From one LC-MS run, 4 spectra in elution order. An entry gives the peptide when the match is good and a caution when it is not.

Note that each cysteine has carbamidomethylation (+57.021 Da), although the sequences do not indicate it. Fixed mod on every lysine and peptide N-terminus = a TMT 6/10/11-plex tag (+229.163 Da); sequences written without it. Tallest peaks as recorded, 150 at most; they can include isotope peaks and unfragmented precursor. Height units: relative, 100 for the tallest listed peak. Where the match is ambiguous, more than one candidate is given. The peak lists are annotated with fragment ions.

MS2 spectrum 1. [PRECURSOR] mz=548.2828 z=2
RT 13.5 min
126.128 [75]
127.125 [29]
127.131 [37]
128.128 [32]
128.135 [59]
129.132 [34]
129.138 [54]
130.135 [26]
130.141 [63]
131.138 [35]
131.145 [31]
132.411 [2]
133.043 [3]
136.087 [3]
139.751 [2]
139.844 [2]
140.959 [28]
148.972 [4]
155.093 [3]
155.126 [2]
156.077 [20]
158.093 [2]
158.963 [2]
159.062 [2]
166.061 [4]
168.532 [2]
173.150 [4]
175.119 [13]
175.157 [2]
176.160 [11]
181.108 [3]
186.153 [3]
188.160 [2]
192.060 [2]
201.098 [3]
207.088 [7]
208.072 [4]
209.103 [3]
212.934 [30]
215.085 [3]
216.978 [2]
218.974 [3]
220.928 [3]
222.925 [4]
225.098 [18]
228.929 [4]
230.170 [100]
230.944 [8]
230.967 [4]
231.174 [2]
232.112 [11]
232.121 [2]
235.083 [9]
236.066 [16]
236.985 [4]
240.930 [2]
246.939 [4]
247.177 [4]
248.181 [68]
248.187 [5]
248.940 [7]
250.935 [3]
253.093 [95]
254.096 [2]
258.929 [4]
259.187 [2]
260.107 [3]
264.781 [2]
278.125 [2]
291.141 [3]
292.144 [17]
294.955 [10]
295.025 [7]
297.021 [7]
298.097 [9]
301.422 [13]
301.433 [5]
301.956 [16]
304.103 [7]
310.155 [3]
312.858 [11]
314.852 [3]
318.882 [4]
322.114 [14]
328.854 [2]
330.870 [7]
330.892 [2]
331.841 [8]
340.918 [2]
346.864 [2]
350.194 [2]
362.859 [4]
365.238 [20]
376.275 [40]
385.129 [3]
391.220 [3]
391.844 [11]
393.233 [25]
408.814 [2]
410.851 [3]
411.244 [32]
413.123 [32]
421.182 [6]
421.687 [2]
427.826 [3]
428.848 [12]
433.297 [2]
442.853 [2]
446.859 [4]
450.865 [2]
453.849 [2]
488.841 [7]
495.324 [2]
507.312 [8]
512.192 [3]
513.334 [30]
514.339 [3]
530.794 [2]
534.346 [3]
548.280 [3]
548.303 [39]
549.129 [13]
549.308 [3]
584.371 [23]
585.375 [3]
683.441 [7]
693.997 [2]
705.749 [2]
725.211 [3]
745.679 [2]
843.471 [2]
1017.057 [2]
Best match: unidentified

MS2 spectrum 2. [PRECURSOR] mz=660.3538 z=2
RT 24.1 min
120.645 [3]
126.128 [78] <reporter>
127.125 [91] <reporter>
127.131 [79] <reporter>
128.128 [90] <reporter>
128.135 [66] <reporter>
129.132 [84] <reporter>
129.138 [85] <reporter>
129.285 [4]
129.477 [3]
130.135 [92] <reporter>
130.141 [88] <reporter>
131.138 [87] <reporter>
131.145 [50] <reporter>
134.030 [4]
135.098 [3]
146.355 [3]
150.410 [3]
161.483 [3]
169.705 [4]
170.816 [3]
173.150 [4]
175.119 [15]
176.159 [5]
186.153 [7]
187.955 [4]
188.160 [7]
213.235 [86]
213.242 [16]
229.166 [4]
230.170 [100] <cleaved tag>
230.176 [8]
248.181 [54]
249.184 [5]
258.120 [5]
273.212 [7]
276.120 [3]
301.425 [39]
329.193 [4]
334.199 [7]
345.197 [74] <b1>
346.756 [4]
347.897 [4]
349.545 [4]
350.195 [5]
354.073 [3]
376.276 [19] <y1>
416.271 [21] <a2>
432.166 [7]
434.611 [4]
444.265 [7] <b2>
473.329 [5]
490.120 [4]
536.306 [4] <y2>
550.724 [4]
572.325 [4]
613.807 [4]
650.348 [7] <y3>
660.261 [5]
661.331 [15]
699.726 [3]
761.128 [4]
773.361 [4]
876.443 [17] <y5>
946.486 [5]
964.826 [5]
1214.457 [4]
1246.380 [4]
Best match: DVPENCK - more likely than not

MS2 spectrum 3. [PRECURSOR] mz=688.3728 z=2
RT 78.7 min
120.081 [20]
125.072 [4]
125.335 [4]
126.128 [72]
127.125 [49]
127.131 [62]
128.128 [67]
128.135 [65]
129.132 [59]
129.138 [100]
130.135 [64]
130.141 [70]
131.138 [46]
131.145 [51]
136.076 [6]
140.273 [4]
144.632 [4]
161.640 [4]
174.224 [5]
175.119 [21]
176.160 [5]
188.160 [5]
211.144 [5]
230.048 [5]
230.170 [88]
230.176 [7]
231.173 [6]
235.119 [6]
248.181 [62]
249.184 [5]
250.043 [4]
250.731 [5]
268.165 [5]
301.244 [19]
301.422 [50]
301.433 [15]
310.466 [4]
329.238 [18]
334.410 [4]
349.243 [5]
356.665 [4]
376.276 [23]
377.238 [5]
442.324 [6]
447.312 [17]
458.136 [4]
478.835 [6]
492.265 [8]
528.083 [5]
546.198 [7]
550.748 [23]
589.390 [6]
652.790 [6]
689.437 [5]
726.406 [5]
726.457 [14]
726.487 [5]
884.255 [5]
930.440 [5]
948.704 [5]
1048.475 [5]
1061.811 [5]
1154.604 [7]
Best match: no reliable match

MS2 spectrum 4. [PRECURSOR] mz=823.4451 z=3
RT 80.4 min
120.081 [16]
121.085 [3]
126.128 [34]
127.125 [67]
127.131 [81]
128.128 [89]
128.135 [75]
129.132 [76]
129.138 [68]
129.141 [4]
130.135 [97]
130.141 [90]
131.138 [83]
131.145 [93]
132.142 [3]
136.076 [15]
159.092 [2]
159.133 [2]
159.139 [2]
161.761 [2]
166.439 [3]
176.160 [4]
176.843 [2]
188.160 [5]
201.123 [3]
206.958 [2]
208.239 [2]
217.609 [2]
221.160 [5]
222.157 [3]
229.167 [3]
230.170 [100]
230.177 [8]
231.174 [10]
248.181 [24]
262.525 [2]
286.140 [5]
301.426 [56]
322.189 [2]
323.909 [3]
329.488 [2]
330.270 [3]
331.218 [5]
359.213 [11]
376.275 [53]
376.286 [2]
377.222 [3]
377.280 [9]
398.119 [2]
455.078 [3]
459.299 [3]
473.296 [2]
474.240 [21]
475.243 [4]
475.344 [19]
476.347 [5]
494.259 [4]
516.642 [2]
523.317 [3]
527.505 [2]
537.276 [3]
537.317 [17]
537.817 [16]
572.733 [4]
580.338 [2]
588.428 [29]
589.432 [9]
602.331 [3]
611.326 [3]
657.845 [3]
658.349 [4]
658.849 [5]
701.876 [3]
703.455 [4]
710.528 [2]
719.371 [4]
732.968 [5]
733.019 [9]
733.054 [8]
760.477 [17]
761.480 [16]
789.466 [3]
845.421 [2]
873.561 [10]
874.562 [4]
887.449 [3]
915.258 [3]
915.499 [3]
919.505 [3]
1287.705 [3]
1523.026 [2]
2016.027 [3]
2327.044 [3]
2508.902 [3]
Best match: unknown

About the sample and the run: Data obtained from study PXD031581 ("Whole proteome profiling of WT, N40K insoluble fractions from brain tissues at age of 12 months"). Source organism: Mus musculus. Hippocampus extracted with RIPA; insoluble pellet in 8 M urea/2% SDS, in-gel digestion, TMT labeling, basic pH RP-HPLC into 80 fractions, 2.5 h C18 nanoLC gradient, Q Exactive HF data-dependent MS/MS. The sample: run type: fraction series; material: hippocampus; time: 12 months of age; extract: RIPA-insoluble fraction (8 M urea, 2% SDS); tmt mix: wild type and N40K transgenic; fraction: 29. Peptides were generated by digestion with trypsin. Acquisition details: instrument Q Exactive HF, fragmentation HCD.